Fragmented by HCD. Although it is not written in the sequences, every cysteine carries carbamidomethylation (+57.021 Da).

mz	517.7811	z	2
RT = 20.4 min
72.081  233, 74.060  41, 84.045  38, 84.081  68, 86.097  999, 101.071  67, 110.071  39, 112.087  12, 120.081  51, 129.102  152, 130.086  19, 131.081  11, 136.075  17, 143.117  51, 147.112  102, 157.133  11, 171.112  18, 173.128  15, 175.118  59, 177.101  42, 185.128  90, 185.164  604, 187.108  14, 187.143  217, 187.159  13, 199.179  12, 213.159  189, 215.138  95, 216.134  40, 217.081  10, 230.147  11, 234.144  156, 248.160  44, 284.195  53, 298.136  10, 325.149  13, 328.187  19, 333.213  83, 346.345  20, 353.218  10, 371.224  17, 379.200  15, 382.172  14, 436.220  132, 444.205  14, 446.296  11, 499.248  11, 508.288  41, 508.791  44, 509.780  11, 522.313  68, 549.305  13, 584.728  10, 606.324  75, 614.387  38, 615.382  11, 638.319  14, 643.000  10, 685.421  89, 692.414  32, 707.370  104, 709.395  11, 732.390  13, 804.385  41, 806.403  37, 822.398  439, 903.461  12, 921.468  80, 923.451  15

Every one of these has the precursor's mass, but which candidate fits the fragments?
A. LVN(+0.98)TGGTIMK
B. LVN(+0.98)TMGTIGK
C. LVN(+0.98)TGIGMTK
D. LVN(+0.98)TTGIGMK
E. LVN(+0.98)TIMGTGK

It's C: LVN(+0.98)TGIGMTK. The number of matched b and y ions is 8 for A, 7 for B, 11 for C, 7 for D and 7 for E.

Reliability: almost certain, 99%
Explained peaks: 72.081 imm(V) | 74.060 imm(T) | 84.081 imm(K-NH3) | 86.097 imm(L/I) | 129.102 y1-H2O+ | 130.086 y1-NH3+ | 143.117 int GI-CO | 147.112 y1+ | 171.112 int GI | 185.164 a2+ | 213.159 b2+ | 217.081 int N(+0.98)T | 230.147 y2-H2O+ | 248.160 y2+ | 328.187 b3+ | 379.200 y3+ | 436.220 y4+ | 549.305 y5+ | 606.324 y6+ | 707.370 y7+ | 804.385 y8-H2O+ | 822.398 y8+ | 903.461 y9-H2O+ | 921.468 y9+